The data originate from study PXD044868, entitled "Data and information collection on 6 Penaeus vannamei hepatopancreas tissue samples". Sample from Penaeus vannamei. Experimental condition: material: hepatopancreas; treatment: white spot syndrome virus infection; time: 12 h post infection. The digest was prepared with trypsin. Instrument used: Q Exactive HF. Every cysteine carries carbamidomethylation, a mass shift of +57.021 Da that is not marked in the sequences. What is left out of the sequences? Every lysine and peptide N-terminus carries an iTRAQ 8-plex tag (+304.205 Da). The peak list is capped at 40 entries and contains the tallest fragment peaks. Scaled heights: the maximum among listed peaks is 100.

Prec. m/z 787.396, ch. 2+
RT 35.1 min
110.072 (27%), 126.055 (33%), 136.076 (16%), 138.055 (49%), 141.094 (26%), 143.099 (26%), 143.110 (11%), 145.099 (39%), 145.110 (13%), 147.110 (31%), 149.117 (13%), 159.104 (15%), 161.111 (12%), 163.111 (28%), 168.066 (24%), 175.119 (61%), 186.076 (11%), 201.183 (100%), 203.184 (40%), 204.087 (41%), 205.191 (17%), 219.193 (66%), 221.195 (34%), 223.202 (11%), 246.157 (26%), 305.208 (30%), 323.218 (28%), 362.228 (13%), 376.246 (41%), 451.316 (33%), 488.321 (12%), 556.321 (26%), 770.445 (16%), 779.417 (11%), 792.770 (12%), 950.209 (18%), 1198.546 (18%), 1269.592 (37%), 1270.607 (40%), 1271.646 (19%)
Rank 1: ASYWSNSVEAR [uncertain, 50%]
Neutral mass: 1572.777 Da
Annotated peaks:
110.072 (27%) [n/a], 126.055 (33%) [n/a], 136.076 (16%) [immonium Y], 138.055 (49%) [n/a], 141.094 (26%) [n/a], 143.099 (26%) [n/a], 143.110 (11%) [n/a], 145.099 (39%) [n/a], 145.110 (13%) [n/a], 147.110 (31%) [n/a], 149.117 (13%) [n/a], 159.104 (15%) [n/a], 161.111 (12%) [n/a], 163.111 (28%) [n/a], 168.066 (24%) [n/a], 175.119 (61%) [y(1)], 186.076 (11%) [n/a], 201.183 (100%) [n/a], 203.184 (40%) [n/a], 204.087 (41%) [n/a], 205.191 (17%) [n/a], 219.193 (66%) [n/a], 221.195 (34%) [n/a], 223.202 (11%) [n/a], 246.157 (26%) [y(2)], 305.208 (30%) [n/a], 323.218 (28%) [n/a], 362.228 (13%) [n/a], 376.246 (41%) [b(1)], 451.316 (33%) [n/a], 488.321 (12%) [n/a], 556.321 (26%) [n/a], 770.445 (16%) [n/a], 779.417 (11%) [n/a], 792.770 (12%) [n/a], 950.209 (18%) [n/a], 1198.546 (18%) [y(10)], 1269.592 (37%) [n/a], 1270.607 (40%) [n/a], 1271.646 (19%) [n/a]